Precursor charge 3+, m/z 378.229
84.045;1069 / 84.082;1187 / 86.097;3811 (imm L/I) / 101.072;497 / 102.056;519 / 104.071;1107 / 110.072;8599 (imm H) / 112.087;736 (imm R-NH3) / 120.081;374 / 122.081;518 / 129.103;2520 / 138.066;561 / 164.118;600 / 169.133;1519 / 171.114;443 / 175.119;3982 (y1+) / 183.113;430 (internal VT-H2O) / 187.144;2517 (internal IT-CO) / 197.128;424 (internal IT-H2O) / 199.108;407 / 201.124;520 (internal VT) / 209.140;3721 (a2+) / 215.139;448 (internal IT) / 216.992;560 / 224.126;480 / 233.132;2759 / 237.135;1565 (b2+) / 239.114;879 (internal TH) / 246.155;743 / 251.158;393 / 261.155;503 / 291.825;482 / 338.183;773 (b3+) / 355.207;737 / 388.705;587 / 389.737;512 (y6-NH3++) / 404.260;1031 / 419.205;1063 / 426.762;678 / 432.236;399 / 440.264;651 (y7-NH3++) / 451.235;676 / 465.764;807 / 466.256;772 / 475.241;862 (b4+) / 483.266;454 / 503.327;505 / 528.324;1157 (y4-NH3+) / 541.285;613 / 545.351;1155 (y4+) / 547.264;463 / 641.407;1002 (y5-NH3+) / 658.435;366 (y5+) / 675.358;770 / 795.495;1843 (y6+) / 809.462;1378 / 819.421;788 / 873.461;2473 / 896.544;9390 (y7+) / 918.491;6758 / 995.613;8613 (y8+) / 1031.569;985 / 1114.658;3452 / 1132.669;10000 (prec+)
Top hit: HVTHITIRR
Match probability: 0.99
Mods: none
Bond coverage: 6 of 8
Protein's organism: Homo sapiens
Measured neutral mass: 1131.665 Da

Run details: Sample organism: Homo sapiens. Experimental condition: extract: MHC class I immunoprecipitated peptides. Digestion enzyme: none used. Acquired on orbitrap.